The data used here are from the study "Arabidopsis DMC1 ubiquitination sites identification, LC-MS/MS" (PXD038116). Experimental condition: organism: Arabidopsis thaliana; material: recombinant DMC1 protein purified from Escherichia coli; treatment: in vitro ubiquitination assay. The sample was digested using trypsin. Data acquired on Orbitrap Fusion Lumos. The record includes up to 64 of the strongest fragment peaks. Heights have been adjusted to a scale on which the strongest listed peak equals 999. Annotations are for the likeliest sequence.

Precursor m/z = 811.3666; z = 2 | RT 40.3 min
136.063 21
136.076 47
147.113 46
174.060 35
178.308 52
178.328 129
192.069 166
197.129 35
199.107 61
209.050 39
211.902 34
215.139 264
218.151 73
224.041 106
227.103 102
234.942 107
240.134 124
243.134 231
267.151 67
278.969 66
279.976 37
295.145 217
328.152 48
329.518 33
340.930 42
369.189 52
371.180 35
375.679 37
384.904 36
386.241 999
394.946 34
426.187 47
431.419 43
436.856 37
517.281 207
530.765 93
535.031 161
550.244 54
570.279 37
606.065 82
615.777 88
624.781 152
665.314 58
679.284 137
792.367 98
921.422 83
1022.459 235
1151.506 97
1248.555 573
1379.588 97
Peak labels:
550.244	y4
679.284	y5
792.367	y6
921.422	y7
1022.459	y8
1151.506	y9
1248.555	y10
624.781	y10^2
1379.588	y11
243.134	b2
615.777	y10-18^2
215.139	a2
328.152	internal-PET
570.279	internal-PETEI
Peptide: EIMPETEIENC(+71.04)SR
Certainty: 0.99
Matched intensity: 38%; Cleavages seen: 8 of 12; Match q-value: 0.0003; Measured neutral mass: 1620.719 Da